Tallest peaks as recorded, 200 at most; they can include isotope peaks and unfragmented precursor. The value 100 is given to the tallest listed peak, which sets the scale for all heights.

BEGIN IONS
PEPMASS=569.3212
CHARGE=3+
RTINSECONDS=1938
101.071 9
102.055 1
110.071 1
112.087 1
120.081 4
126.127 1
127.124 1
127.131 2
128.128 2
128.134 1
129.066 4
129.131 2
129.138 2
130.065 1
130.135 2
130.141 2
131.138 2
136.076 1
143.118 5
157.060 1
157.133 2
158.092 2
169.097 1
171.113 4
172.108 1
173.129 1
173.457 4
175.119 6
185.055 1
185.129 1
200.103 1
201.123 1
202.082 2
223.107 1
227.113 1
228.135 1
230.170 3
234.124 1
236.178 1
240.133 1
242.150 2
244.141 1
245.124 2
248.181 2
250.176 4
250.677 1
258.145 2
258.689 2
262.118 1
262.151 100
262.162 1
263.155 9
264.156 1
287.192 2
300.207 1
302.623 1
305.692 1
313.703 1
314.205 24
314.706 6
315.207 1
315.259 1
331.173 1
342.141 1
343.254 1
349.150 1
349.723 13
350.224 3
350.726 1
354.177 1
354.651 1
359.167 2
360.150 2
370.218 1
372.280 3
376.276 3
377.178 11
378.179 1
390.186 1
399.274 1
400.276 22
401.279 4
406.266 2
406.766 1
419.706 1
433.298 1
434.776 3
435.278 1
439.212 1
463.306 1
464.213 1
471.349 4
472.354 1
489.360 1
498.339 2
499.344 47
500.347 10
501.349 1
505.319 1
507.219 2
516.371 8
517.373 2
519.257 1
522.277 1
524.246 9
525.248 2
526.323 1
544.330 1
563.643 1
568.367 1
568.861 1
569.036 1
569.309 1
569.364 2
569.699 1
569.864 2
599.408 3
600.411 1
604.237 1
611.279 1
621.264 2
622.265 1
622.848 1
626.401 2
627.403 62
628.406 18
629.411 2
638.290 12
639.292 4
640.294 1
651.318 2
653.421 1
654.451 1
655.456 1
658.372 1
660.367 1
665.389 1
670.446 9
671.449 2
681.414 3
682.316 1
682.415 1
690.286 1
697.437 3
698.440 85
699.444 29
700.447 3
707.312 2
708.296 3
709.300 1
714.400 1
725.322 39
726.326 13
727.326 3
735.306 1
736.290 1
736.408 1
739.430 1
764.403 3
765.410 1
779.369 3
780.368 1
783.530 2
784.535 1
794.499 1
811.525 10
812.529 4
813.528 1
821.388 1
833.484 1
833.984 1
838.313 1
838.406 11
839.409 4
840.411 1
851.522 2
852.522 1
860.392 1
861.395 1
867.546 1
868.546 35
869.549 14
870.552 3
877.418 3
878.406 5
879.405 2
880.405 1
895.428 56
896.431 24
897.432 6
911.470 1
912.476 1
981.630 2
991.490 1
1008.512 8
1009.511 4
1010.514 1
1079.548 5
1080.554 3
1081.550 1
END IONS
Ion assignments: y1 175.119; y2 262.151; y3 377.178; y4 524.246; y5 638.290; y6 725.322; y7 838.406; y7++ 419.706; y8 895.428; y9 1008.512; y10 1079.548; b1 287.192; b2 400.276; b3 499.344; b4 627.403; b5 698.440; b6 811.525; b7 868.546; b8 981.630; y1-NH3 158.092; y2-H2O 244.141; y2-NH3 245.124; y3-H2O 359.167; y3-NH3 360.150; y4-NH3 507.219; y5-NH3 621.264; y6-H2O 707.312; y6-NH3 708.296; y6-NH3++ 354.651; y8-H2O 877.418; y8-NH3 878.406; y8-H2O++ 439.212; y9-NH3 991.490; b5-NH3 681.414; b6-NH3 794.499; b7-NH3 851.522; a2 372.280; a3 471.349; a4 599.408; a5 670.446; a6 783.530; precursor-NH3+++ 563.643; internal LG-CO 143.118; internal AL-CO 157.133; internal LG 171.113; internal QA-CO 172.108; internal LS-CO 173.129; internal AL 185.129; internal QA 200.103; internal LS 201.123; internal SN 202.082; internal VQ 228.135; internal NF-CO 234.124; internal GLS-H2O 240.133; internal ALG 242.150; internal GLS 258.145; internal NF 262.118; internal SNF 349.150; Imm-Q 101.071; Imm-R-NH3 112.087; Imm-F 120.081; intact tag 230.170; reporter ion 126.127; reporter ion 127.124; reporter ion 127.131; reporter ion 128.128; reporter ion 128.134; reporter ion 129.131; reporter ion 129.138; reporter ion 130.135; reporter ion 130.141; reporter ion 131.138; y2 isotope 263.155; y2 2nd isotope 264.156; y3 isotope 378.179; b2 isotope 401.279; a3 isotope 472.354; b3 isotope 500.347; b3 2nd isotope 501.349; y4 isotope 525.248; a4 isotope 600.411; y5-NH3 isotope 622.265; b4 isotope 628.406; b4 2nd isotope 629.411; y5 isotope 639.292; y5 2nd isotope 640.294; a5 isotope 671.449; b5-NH3 isotope 682.415; b5 isotope 699.444; b5 2nd isotope 700.447; y6-NH3 isotope 709.300; y6 isotope 726.326; y6 2nd isotope 727.326; a6 isotope 784.535; b6 isotope 812.529; b6 2nd isotope 813.528; y7 isotope 839.409; y7 2nd isotope 840.411; b7-NH3 isotope 852.522; b7 isotope 869.549; b7 2nd isotope 870.552; y8-NH3 isotope 879.405; y8-NH3 2nd isotope 880.405; y8 isotope 896.431; y8 2nd isotope 897.432; y9 isotope 1009.511; y9 2nd isotope 1010.514; y10 isotope 1080.554; y10 2nd isotope 1081.550
Candidates, best first: {"[TMT6plex]-GLVQALGLSNFN[Deamidated]SR": "firm, 99%"}
PTMs: a TMT 6/10/11-plex tag on the N-terminus and deamidation on N12
Formula: C72[13C]4H125N20[15N]O23
Calculated mass: 1704.9362 Da
Precursor error: +3.3 ppm
Bond coverage: 13 of 13
Protein: Aldo-keto reductase family 1 member A1 (AKR1A1, P14550)
Protein positions: 154-167
Neutral mass: 1704.942 Da
Order not shown by the fragments: none

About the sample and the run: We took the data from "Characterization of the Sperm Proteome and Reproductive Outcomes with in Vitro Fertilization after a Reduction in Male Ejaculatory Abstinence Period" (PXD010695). The sample originates from Homo sapiens. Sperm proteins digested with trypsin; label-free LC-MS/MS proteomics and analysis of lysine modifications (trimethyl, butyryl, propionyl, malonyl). Sample conditions: material: sperm from semen; clinical group: normal. Digested with trypsin. Recorded with HCD fragmentation (instrument: Orbitrap Fusion).